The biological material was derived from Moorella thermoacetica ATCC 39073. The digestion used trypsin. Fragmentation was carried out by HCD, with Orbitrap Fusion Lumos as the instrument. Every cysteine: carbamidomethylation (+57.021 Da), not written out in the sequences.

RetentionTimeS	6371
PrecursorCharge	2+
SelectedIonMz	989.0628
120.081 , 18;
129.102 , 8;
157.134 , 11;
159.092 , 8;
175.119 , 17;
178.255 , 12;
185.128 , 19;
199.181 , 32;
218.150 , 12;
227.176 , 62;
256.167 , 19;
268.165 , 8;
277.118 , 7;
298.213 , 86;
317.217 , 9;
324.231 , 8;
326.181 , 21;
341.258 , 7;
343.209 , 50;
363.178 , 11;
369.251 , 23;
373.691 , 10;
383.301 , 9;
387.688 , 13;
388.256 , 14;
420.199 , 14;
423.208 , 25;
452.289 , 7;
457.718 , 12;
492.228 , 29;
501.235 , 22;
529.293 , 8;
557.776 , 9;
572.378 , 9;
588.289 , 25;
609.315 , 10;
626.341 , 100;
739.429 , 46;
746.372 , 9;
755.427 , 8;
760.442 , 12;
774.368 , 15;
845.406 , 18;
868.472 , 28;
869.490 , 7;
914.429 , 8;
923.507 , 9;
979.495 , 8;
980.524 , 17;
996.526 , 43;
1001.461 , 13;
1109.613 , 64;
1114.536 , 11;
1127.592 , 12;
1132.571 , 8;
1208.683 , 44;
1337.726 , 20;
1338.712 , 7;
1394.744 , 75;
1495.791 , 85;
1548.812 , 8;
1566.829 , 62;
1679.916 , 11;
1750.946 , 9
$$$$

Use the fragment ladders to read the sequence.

The precursor sits at m/z 989.0628 with charge 2+, so the neutral mass is 1976.111 Da.

y series read C-terminus first; origin at water plus a proton (19.018):
y1 175.119: +156.101 = R
y3 343.209: +168.090 = possibly A + P (order not shown)
y4 529.293: +186.084 = W
y5 626.341: +97.048 = P
y6 739.429: +113.088 = L/I
y7 868.472: +129.043 = E
y8 996.526: +128.054 = Q
y9 1109.613: +113.087 = L/I
y10 1208.683: +99.070 = V
y11 1337.726: +129.043 = E
y12 1394.744: +57.018 = G
y13 1495.791: +101.047 = T
y14 1566.829: +71.038 = A
y15 1679.916: +113.087 = L/I
y16 1750.946: +71.030 = A
From the last y ion to the whole peptide (MH+): 226.17 = a mass that would fit L/I + L/I

b fragments, read from the N-terminus, starting with one proton (1.007):
b2 227.176: +226.169 = a mass that would fit L/I + L/I
b3 298.213: +71.037 = A

Partial sequence: <gap 226.169>ALATGEVLQELPW<gap 168.090>R. Any L could be I.

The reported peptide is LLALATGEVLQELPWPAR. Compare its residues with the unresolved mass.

The gap of 226.169 is LL, calculated 226.168.
The gap of 168.090 is PA, calculated 168.090.
Total: 1976.109 Da calculated, 1976.111 Da from the precursor.

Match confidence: 0.99
Explained peaks:
y5: 626.341
b3: 298.213
y13: 1495.791
y12: 1394.744
y9: 1109.613
y14: 1566.829
b2: 227.176
y3: 343.209
y6: 739.429
y10: 1208.683
y8: 996.526
a2: 199.181
y7: 868.472
internal-LALA: 369.251
y3-NH3: 326.181
y11: 1337.726
internal-LA: 185.128
internal-ALA: 256.167
y1: 175.119
internal-LA-CO: 157.134
y15: 1679.916
y5-NH3: 609.315
y16: 1750.946
y17-H2O 2+: 923.507
y14-H2O: 1548.812
y8-NH3: 979.495
imm W: 159.092
y4: 529.293